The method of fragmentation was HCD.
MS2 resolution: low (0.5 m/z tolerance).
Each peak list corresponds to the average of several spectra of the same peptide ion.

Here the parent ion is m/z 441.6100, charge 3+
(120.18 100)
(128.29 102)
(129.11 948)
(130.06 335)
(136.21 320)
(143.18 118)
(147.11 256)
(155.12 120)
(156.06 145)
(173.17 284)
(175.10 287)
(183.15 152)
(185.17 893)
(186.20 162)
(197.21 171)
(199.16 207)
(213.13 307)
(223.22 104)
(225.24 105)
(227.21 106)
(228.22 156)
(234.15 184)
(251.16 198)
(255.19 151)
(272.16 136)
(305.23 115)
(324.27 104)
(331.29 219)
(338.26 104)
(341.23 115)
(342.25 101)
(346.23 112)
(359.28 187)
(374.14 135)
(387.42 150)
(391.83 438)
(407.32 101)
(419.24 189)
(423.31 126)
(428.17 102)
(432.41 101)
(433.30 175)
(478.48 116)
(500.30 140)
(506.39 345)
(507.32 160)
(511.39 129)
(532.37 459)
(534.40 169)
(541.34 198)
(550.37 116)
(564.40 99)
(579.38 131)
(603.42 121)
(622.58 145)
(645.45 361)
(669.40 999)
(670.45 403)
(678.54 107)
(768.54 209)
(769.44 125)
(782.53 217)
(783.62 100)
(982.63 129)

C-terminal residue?
Lysine, K.

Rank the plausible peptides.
{"KLVTVHLLNASK": 0.99}

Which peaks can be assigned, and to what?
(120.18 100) ?
(128.29 102) ?
(129.11 948) y1-H2O
(130.06 335) ?
(136.21 320) ?
(143.18 118) ?
(147.11 256) y1
(155.12 120) ?
(156.06 145) ?
(173.17 284) ?
(175.10 287) ?
(183.15 152) ?
(185.17 893) ?
(186.20 162) ?
(197.21 171) ?
(199.16 207) ?
(213.13 307) ?
(223.22 104) ?
(225.24 105) ?
(227.21 106) ?
(228.22 156) ?
(234.15 184) y2
(251.16 198) ?
(255.19 151) ?
(272.16 136) ?
(305.23 115) y3
(324.27 104) b3-NH3
(331.29 219) ?
(338.26 104) ?
(341.23 115) b3
(342.25 101) ?
(346.23 112) ?
(359.28 187) ?
(374.14 135) ?
(387.42 150) ?
(391.83 438) y7^2
(407.32 101) ?
(419.24 189) y4
(423.31 126) ?
(428.17 102) ?
(432.41 101) ?
(433.30 175) ?
(478.48 116) ?
(500.30 140) ?
(506.39 345) ?
(507.32 160) ?
(511.39 129) ?
(532.37 459) y5
(534.40 169) ?
(541.34 198) b5 or y10^2
(550.37 116) ?
(564.40 99) ?
(579.38 131) ?
(603.42 121) ?
(622.58 145) ?
(645.45 361) y6
(669.40 999) ?
(670.45 403) ?
(678.54 107) b6
(768.54 209) ?
(769.44 125) ?
(782.53 217) y7
(783.62 100) y7 M+1
(982.63 129) y9

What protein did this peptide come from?
indole-2-monooxygenase (CYP71C4, Q43257), residues 166 to 177.

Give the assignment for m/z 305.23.
The peak at m/z 305.23 is y3: the last 3 residues (ASK), charge 1+.

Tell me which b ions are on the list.
b3 and b6.

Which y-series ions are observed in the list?
y1, y2, y3, y4, y5, y6, y7 and y9.